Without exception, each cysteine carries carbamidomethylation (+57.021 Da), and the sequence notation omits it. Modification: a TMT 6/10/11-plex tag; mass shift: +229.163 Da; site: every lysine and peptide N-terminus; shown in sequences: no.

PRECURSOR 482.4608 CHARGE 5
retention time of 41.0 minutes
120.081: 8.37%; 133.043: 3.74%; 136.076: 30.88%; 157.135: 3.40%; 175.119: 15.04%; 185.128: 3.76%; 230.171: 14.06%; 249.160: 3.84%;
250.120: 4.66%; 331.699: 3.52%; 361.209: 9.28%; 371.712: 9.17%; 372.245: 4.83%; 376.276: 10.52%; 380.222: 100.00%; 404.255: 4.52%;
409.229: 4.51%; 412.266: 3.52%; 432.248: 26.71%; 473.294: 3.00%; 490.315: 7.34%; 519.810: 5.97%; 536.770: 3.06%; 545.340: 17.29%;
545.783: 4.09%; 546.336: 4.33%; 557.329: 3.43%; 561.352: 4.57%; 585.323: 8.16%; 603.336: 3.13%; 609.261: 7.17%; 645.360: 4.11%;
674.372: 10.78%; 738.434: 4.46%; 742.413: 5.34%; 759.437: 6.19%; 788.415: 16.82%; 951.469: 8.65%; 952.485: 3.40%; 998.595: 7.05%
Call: MALENYLAALQSDPPRPHR
Confidence: firm
Modifications: only the fixed ones; Mass error: +1.8 ppm; Explained intensity: 76%; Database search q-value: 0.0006; Neutral mass: 2407.268 Da; Order not fixed by the main ion series: L7-D13, P15-R16, P17-H18
Peak labels: 175.119 -> y1+; 409.229 -> y3+; 331.699 -> y5++; 759.437 -> y6+; 380.222 -> y6++; 361.209 -> b1+; 432.248 -> b2+; 545.340 -> b3+; 674.372 -> b4+; 788.415 -> b5+; 951.469 -> b6+; 645.360 -> y5-NH3+; 742.413 -> y6-NH3+; 371.712 -> y6-NH3++; 536.770 -> y9-NH3++; 404.255 -> a2+; 157.135 -> int AL-CO; 185.128 -> int AL; 585.323 -> int PPRPH; 136.076 -> imm(Y); 230.171 -> intact tag

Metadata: The sample derives from Homo sapiens. Conditions of this sample: material: vitreous humor. The digestion used trypsin. Spectra were acquired by HCD fragmentation; the instrument was Orbitrap Exploris 480.